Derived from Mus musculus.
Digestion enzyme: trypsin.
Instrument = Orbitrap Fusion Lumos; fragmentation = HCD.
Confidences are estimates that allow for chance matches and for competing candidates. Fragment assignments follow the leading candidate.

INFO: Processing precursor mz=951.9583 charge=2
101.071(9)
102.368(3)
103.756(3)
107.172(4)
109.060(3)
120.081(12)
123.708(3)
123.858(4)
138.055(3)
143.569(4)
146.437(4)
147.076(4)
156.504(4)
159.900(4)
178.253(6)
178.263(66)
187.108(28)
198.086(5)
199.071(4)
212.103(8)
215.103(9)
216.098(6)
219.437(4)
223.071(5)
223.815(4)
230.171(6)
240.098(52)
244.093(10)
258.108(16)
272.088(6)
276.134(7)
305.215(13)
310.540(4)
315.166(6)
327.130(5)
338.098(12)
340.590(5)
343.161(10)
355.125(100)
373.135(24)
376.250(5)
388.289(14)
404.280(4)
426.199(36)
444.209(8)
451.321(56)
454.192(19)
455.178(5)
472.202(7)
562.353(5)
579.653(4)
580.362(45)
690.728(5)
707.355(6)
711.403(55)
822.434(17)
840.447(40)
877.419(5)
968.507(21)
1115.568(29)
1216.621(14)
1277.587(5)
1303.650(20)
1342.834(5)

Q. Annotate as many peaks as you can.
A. [(451.321, "y1 +K(tmtpro)"), (580.362, "y2 +E"), (711.403, "y3 +M"), (840.447, "y4 +E"), (968.507, "y5 +Q"), (1115.568, "y6 +F"), (1216.621, "y7 +T"), (1303.650, "y8 +S"), (258.108, "b2 +EQ"), (373.135, "b3 +D"), (472.202, "b4 +V"), (562.353, "y2-H2O"), (822.434, "y4-H2O"), (707.355, "y9-H2O^2"), (240.098, "b2-H2O"), (355.125, "b3-H2O"), (454.192, "b4-H2O"), (455.178, "b4-NH3"), (444.209, "a4"), (187.108, "internal-DV-CO"), (198.086, "internal-QS-H2O"), (215.103, "internal-DV"), (216.098, "internal-QS"), (244.093, "internal-QD"), (276.134, "internal-FQ"), (315.166, "internal-VQS"), (343.161, "internal-QDV"), (101.071, "immonium Q"), (120.081, "immonium F"), (305.215, "intact tag")]

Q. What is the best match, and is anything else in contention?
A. EQDVQSTFQEMEK(tmtpro)
How sure: 0.99
Alternative assignments: -

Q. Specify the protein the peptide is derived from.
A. 3-oxoacyl-[acyl-carrier-protein] reductase (Cbr4, Q91VT4), residues 60 to 72.